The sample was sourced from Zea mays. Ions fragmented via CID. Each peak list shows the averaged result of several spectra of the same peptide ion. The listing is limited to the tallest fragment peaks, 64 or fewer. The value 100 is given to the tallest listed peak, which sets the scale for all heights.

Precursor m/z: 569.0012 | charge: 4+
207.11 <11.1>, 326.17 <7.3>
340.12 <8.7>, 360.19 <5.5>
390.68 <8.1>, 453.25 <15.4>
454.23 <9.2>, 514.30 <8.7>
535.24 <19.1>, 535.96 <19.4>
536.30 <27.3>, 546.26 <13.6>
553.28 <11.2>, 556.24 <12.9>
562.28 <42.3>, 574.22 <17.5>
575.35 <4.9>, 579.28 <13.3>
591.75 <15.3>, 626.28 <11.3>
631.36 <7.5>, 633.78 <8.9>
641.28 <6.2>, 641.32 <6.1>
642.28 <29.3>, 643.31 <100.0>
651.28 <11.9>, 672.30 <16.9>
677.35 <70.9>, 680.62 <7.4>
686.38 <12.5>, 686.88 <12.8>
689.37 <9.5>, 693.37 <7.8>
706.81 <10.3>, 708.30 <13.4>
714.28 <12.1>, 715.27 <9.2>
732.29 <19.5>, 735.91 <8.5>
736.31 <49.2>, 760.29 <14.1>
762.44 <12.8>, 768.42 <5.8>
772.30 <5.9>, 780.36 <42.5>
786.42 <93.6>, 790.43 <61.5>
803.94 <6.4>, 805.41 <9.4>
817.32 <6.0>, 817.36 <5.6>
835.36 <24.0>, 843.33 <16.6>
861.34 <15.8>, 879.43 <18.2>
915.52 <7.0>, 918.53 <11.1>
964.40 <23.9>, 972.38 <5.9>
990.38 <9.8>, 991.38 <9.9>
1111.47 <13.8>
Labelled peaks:
360.19 → y3
546.26 → y5
643.31 → y6
780.36 → y7
390.68 → y7++
879.43 → y8
562.28 → y10++
642.28 → y11++
706.81 → y12++
651.28 → y16+++
574.22 → b5
760.29 → b6
861.34 → b7
990.38 → b8
626.28 → y6-NH3
553.28 → y10-H2O++
633.78 → y11-NH3++
843.33 → b7-H2O
972.38 → b8-H2O
207.11 → a2
732.29 → a6
340.12 → internal-SHD
991.38 → b8 M+1
Proposed sequence: AYSHDWTEC(cam)PFVHPGENAR
Conf.: 0.99
Could also be: none in contention
Calculated mass: 2271.9756 Da
Share of listed intensity explained: 39%